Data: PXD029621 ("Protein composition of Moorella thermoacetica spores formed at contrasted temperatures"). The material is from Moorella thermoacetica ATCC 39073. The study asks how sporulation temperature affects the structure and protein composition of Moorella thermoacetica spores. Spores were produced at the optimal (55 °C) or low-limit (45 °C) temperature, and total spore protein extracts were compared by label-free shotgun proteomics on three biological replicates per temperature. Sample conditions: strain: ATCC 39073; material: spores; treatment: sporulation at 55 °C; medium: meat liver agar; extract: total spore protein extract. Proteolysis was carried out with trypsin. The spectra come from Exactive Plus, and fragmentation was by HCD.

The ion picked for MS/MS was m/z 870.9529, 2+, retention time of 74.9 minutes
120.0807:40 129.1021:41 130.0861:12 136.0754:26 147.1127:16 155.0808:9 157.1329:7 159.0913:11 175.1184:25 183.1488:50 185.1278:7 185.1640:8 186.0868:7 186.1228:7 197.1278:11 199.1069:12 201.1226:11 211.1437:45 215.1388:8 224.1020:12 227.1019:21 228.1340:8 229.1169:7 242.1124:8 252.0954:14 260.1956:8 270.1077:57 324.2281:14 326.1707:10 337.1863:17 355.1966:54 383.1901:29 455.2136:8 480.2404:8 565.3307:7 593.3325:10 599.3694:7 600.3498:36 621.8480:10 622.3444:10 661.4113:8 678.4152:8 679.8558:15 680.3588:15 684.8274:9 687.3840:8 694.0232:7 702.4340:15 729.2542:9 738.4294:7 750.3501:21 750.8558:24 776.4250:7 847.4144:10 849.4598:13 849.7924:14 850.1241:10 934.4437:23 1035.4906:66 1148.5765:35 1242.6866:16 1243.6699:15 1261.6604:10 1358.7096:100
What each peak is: 147.1127: y1, 260.1956: y2, 600.3498: y5, 687.3840: y6, 847.4144: y7, 934.4437: y8, 1035.4906: y9, 1148.5765: y10, 1261.6604: y11, 1358.7096: y12, 679.8558: y12++, 270.1077: b3, 383.1901: b4, 480.2404: b5, 593.3325: b6, 129.1021: y1-H2O, 130.0861: y1-NH3, 252.0954: b3-H2O, 242.1124: a3, 355.1966: a4, 565.3307: a6, 155.0808: GP internal, 183.1488: PL-CO internal, 197.1278: IT-H2O internal, 211.1437: PL internal, 215.1388: IT internal, 324.2281: LPL internal, 159.0913: immonium W, 680.3588: y12++ 13C
Proposed peptide: DGPLPLITSC[+57.0215]SPGWIK (confidence 99%)
Modified residues: carbamidomethylation on C10; Theoretical neutral mass: 1739.8916 Da; Precursor error: -0.2 ppm; Explained intensity: 62%; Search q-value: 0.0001; Species: Moorella thermoacetica; Observed mass: 1739.891 Da